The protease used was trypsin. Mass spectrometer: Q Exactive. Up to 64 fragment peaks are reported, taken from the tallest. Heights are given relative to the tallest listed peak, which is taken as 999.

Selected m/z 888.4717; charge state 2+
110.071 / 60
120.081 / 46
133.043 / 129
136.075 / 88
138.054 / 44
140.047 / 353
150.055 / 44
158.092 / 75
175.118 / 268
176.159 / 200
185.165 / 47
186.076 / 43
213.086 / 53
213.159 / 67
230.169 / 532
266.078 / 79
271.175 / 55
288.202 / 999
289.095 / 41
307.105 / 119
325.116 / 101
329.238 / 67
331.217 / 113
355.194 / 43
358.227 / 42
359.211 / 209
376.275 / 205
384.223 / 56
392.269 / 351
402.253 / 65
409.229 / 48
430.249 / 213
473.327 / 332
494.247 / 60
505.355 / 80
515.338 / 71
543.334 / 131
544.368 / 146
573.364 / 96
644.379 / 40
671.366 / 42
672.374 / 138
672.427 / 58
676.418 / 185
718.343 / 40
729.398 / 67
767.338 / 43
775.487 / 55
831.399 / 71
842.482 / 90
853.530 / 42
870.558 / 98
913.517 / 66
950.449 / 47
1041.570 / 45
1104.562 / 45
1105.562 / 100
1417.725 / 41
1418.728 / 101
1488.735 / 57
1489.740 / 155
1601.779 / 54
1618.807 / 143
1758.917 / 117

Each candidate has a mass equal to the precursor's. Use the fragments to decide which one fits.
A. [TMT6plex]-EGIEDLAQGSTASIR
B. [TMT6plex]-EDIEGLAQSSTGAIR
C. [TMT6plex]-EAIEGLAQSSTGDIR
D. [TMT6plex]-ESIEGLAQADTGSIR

C, that is, [TMT6plex]-EAIEGLAQSSTGDIR.

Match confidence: 0.99
Peak labels: 158.092 y1-NH3, 175.118 y1, 230.169 tag ion, 271.175 y2-NH3, 288.202 y2, 331.217 a1, 359.211 b1, 402.253 a2, 430.249 b2, 515.338 a3, 543.334 b3, 644.379 a4, 672.374 b4, 718.343 y7-NH3, 729.398 b5, 842.482 b6, 913.517 b7, 1041.570 b8, 1104.562 y11, 1417.725 y14, 1488.735 b13